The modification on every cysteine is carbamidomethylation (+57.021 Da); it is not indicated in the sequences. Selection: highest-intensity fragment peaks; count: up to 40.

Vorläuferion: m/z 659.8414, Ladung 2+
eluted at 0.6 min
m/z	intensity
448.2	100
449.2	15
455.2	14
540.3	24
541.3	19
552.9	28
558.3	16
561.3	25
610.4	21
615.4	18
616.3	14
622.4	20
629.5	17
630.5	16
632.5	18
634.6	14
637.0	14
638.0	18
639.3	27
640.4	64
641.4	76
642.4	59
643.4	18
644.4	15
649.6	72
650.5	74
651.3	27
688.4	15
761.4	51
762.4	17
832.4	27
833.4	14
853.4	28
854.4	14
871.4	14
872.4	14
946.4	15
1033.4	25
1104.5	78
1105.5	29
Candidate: TIASNAVTIN[Deamidated]GEK
How sure: fairly confident, 90%
Molecular formula: C55H95N15O22 | Mass error: -7.1 ppm | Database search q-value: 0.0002 | Observed mass: 1317.668 Da | Residues the ladder does not order: T1-I2, V7-T8, N10-K13
Annotation: 448.2 y4 | 561.3 y5 | 761.4 y7 | 832.4 y8 | 946.4 y9 | 1033.4 y10 | 1104.5 y11 | 552.9 y11(2+) | 558.3 b6 | 871.4 b9 | 540.3 b6-H2O | 639.3 b7-H2O | 853.4 b9-H2O | 650.5 precursor-H2O(2+) | 449.2 y4 isotope | 762.4 y7 isotope | 833.4 y8 isotope | 1105.5 y11 isotope

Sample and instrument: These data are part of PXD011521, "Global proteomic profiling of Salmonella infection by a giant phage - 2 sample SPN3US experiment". For digestion, trypsin was used. Note that the instrument was LTQ Orbitrap Velos. Fragment tolerance: 0.5 m/z.